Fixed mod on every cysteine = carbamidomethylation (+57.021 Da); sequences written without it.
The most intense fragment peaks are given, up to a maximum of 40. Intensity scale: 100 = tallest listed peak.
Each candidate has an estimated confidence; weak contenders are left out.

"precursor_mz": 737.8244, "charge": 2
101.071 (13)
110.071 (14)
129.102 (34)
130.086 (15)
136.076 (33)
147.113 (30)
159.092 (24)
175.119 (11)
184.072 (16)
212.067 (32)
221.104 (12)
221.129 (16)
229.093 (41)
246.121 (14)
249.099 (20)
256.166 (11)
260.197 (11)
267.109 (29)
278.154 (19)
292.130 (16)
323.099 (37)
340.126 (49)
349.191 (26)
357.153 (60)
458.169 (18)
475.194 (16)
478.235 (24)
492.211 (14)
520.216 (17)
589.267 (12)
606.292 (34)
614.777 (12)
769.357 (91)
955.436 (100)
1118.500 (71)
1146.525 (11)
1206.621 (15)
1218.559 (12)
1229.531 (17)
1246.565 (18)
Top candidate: NNQYWYQEAMK, probability 0.99
Modifications: none | Molecular formula: C66H91N17O20S | Calculated monoisotopic mass: 1473.6347 Da | Order not fixed by the main ion series: none
Peak assignments:
- 101.071: immonium Q
- 129.102: y1-H2O
- 130.086: y1-NH3
- 136.076: immonium Y
- 147.113: y1
- 159.092: immonium W
- 212.067: b2-NH3
- 229.093: b2
- 278.154: y2
- 292.130: int. QY
- 340.126: b3-NH3
- 349.191: y3
- 357.153: b3
- 478.235: y4
- 492.211: int. YQEA
- 520.216: b4
- 589.267: y5-NH3
- 606.292: y5
- 614.777: y9-H2O 2+
- 769.357: y6
- 955.436: y7
- 1118.500: y8
- 1229.531: y9-NH3
- 1246.565: y9

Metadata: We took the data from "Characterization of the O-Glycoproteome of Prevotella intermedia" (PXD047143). Sample: Prevotella intermedia ATCC 25611 = DSM 20706. Experimental condition: strain: ATCC 25611. Peptides were generated by digestion with trypsin. The experiment used Orbitrap Fusion Lumos as its mass spectrometer.